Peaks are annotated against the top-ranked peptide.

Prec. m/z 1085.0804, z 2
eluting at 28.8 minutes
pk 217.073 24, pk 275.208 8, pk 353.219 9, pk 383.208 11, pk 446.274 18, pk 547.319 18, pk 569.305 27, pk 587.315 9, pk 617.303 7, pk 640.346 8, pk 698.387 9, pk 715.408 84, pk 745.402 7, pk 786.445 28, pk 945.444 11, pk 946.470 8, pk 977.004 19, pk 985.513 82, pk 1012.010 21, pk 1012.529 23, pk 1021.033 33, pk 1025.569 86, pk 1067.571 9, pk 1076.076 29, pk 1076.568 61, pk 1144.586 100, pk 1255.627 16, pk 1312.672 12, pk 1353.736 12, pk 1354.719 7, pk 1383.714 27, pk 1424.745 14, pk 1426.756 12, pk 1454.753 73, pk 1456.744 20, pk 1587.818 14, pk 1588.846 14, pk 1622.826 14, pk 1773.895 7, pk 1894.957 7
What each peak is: 275.21 (y2); 383.21 (int(PVW)); 446.27 (y4); 547.32 (y5); 569.31 (int(PATGNK)); 617.30 (int(PVWYA)); 640.35 (y13-NH3 2+); 698.39 (y7-NH3); 715.41 (y7); 745.40 (b6); 786.45 (y8); 977.00 (y19-NH3 2+); 985.51 (y19 2+); 1012.53 (b9-NH3); 1025.57 (y11); 1076.08 (prec-H2O 2+); 1076.57 (prec-NH3 2+); 1144.59 (b10); 1312.67 (b12); 1353.74 (y14); 1383.71 (b13); 1424.75 (y15); 1426.76 (a14); 1454.75 (b14); 1587.82 (y16); 1622.83 (b16); 1773.90 (y17); 1894.96 (b19)
Best hit: AKPVWYAGRDPAAAPATGNKK
Conf.: 98%
Mods: none | Molecular formula: C98H153N29O27 | Theoretical neutral mass: 2168.1491 Da | Backbone bonds with an ion: 12 of 20 | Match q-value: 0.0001 | From protein: 2-oxoglutarate dehydrogenase complex component E1 (Ogdh, Q60597) | Position in protein: 980-1000 | Taxon: Mus musculus | Measured neutral mass: 2168.146 Da | Order not shown by the fragments: A1-K2, P3-V4, G8-D10, P11-A12, P15-A16, G18-N19

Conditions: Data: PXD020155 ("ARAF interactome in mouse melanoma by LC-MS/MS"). The sample material stems from Mus musculus. Experimental condition: strain: NRAS-mutated mouse melanoma cells; material: cultured melanoma cells; medium: HAM F-12 with 10% fetal bovine serum; extract: anti-ARAF immunoprecipitation, on-bead tryptic digest. Protease: trypsin. Data were collected with HCD fragmentation on Q Exactive HF-X.